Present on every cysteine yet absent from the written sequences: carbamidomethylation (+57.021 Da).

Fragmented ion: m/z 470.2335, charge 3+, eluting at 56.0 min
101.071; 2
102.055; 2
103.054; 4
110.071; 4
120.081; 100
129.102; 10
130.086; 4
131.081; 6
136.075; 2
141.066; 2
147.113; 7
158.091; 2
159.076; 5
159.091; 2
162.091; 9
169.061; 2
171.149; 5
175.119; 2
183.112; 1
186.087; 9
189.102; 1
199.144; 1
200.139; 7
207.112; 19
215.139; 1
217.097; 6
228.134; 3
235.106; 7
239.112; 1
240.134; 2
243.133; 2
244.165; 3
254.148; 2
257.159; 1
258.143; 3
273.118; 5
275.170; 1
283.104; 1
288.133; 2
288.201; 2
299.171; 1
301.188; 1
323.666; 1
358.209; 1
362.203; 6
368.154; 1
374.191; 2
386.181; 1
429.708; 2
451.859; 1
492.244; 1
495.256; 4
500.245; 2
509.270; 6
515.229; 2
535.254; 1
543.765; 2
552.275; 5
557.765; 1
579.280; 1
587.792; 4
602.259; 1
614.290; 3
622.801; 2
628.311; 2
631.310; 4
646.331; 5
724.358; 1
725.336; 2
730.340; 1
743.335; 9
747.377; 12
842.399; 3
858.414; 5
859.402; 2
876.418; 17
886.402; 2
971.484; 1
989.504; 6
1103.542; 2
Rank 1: FSANIETHFSQK (0.99)
Monoisotopic mass: 1407.6783 Da
Precursor error: +0.3 ppm
Matched intensity: 81%
Cleavages seen: 11 of 11
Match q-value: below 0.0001
Protein match: 2-methylcitrate dehydratase (prpD, A0ABM5LYS3)
Neutral mass: 1407.679 Da
Peak labels: immonium Q (101.071), immonium E (102.055), immonium H (110.071), immonium F (120.081), y(1)-H2O (129.102), y(1)-NH3 (130.086), int SA-CO (131.081), int SA-H2O (141.066), y(1) (147.113), int AN-CO (158.091), int SA (159.076), int AN (186.087), int NI-CO (200.139), a(2) (207.112), int IE-CO (215.139), b(2)-H2O (217.097), int NI (228.134), b(2) (235.106), int TH (239.112), int IE (243.133), y(2)-H2O (257.159), y(2)-NH3 (258.143), int SAN (273.118), y(2) (275.170), b(3)-H2O (288.133), int ANI (299.171), y(5)++ (323.666), y(3) (362.203), int ETH (368.154), y(6)++ (374.191), int THF (386.181), y(7)-H2O++ (429.708), y(4)-NH3 (492.244), y(8)++ (495.256), y(4) (509.270), y(9)-NH3++ (543.765), y(9)++ (552.275), y(10)-NH3++ (579.280), y(10)++ (587.792), y(11)-NH3++ (622.801), y(5)-H2O (628.311), y(11)++ (631.310), y(5) (646.331), y(6) (747.377), y(7)-H2O (858.414), y(7) (876.418), y(8)-H2O (971.484), y(8) (989.504), y(9) (1103.542)

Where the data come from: Species: Bacillus atrophaeus ATCC 9372. Sample conditions: strain: ATCC 9372; material: spores; extract: SDS-PAGE single band, trypsin digest. The sample was digested using trypsin. The data come from Q Exactive HF.